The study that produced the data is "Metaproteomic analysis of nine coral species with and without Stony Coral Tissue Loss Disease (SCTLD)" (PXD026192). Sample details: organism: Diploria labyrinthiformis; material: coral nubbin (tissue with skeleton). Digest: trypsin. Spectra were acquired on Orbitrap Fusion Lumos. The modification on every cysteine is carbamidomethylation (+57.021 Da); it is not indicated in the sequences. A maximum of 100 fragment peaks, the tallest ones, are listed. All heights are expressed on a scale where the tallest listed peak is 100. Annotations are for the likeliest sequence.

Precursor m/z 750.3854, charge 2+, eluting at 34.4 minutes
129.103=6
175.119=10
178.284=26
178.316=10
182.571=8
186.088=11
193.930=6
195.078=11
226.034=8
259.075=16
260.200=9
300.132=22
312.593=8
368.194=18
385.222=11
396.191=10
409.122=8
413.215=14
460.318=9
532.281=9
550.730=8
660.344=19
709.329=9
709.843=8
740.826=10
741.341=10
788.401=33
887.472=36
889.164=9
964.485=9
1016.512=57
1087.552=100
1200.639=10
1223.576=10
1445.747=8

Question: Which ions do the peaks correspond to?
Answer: 175.119 is y1 +R, 532.281 is y5, 660.344 is y6 +Q, 788.401 is y7 +Q, 887.472 is y8 +V, 1016.512 is y9 +E, 1087.552 is y10 +A, 1200.639 is y11 +I, 186.088 is b3 +GGA, 300.132 is b4 +N, 413.215 is b5 +I, 396.191 is b5-NH3, 385.222 is a5

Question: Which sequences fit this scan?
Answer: GGANIAEVQQQTGAR (99%)

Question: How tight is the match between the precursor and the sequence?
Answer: Calc. m/z 750.3817, error +5.0 ppm.

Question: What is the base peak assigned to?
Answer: The identity of the m/z 1087.552 peak is y10: the last 10 residues (AEVQQQTGAR), charge 1+.

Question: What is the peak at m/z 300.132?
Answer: The signal at m/z 300.132 is annotated b4: the first 4 residues (GGAN), charge 1+.

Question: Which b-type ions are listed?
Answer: b3, b4 and b5.